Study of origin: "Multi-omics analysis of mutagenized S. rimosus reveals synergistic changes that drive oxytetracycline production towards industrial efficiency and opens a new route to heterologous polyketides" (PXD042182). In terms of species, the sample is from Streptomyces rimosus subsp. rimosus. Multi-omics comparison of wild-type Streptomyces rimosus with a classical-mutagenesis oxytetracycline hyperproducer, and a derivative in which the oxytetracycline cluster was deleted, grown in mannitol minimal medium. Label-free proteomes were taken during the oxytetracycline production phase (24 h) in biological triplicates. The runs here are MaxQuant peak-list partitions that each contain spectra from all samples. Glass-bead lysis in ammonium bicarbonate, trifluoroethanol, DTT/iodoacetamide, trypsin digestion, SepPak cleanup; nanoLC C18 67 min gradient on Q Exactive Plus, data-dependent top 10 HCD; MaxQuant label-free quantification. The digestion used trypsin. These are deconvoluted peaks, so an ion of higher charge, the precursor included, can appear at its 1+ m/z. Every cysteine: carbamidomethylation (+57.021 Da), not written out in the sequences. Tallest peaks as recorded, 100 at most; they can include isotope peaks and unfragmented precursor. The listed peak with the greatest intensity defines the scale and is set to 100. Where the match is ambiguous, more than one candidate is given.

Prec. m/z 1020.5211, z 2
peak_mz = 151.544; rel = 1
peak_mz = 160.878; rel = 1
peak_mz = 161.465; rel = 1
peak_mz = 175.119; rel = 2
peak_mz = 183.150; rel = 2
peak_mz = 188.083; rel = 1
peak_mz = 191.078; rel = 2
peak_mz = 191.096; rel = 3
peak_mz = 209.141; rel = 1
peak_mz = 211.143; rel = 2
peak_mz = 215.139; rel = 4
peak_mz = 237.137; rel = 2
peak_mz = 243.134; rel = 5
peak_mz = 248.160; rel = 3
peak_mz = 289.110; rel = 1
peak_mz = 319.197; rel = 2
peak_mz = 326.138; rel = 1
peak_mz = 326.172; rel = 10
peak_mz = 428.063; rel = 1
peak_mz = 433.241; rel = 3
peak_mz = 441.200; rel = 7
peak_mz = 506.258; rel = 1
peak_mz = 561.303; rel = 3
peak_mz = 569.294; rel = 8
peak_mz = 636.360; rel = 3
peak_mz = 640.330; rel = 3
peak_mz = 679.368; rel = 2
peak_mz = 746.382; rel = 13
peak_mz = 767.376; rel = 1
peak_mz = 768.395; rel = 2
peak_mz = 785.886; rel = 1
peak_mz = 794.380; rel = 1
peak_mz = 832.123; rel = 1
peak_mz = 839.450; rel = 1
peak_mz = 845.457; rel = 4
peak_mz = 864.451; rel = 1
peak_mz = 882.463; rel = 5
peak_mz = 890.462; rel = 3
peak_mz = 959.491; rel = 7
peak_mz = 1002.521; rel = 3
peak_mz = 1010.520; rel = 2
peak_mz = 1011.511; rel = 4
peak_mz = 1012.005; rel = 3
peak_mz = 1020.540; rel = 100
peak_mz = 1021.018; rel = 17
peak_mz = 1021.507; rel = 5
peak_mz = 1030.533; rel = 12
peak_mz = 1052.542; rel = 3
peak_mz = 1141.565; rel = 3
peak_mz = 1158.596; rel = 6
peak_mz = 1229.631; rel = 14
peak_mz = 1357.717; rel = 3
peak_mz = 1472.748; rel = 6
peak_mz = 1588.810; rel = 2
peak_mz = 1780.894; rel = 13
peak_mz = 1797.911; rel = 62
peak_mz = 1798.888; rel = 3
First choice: LEPLDDKAQANVGQQNATK
Probability: 99%
Modified residues: none; Monoisotopic mass: 2039.0283 Da; Mass error: -0.3 ppm; Intensity explained: 58%; Bond coverage: 14 of 18; Measured neutral mass: 2039.028 Da; Residues whose order the peaks leave open: L1-E2, P3-L4, G13-Q14, T18-K19
Interpreted peaks: internal PL-CO = 183.15, internal PL = 211.14, a2 = 215.14, b2 = 243.13, y2 = 248.16, y3 = 319.20, internal PLD = 326.17, y4 = 433.24, internal PLDD = 441.20, y5 = 561.30, internal PLDDK = 569.29, internal PLDDKA = 640.33, y13++ = 679.37, y7 = 746.38, y15-NH3++ = 785.89, y15++ = 794.38, y8 = 845.46, b8-H2O = 864.45, b8 = 882.46, y17-H2O++ = 890.46, y9 = 959.49, b9 = 1010.52, precursor-H2O++ = 1011.51, precursor-H2O++ isotope = 1012.01, y10 = 1030.53, y11-NH3 = 1141.57, y11 = 1158.60, y12 = 1229.63, y13 = 1357.72, y14 = 1472.75, y17-NH3 = 1780.89, y17 = 1797.91